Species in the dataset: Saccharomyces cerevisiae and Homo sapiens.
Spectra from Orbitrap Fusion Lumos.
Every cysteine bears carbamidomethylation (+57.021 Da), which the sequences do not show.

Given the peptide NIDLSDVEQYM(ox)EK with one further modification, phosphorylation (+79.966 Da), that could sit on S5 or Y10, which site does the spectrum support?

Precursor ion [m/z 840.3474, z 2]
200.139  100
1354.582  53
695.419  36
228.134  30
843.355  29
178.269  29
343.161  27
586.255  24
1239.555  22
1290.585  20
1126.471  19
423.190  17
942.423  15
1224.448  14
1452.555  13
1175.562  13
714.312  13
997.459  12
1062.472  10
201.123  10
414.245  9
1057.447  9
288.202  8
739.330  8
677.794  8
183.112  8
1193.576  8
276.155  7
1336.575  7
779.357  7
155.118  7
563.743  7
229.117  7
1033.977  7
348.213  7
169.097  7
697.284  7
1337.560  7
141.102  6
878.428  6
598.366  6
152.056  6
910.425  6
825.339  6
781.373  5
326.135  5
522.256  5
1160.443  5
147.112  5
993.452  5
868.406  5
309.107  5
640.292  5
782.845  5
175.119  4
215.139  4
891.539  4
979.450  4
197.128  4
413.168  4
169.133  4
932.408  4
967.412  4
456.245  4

S5 accounts for y4 at 586.255, y6 at 843.355 and y7 at 942.423, which Y10 cannot do. The modification lies on S5, hence NIDLS(ph)DVEQYM(ox)EK.

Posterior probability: 0.99
Peak annotations: y1 at 147.112 | y2 at 276.155 | y3 at 423.190 | y4 at 586.255 | y5 at 714.312 | y6 at 843.355 | y7 at 942.423 | y8 at 1057.447 | y9 at 1224.448 | y11 at 1452.555 | b2 at 228.134 | b3 at 343.161 | b4 at 456.245 | y4-CH4SO at 522.256 | y5-NH3 at 697.284 | y6-CH4SO at 779.357 | y6-H2O at 825.339 | y7-CH4SO at 878.428 | y8-CH4SO at 993.452 | y9-H3PO4 at 1126.471 | y9-CH4SO at 1160.443 | y9-H3PO4^2 at 563.743 | y10-H3PO4 at 1239.555 | y11-H3PO4 at 1354.582 | y11-H3PO4^2 at 677.794 | b3-NH3 at 326.135 | b6-H3PO4 at 640.292 | b8-H3PO4 at 868.406 | a2 at 200.139 | ID-CO internal at 201.123 | ID internal at 229.117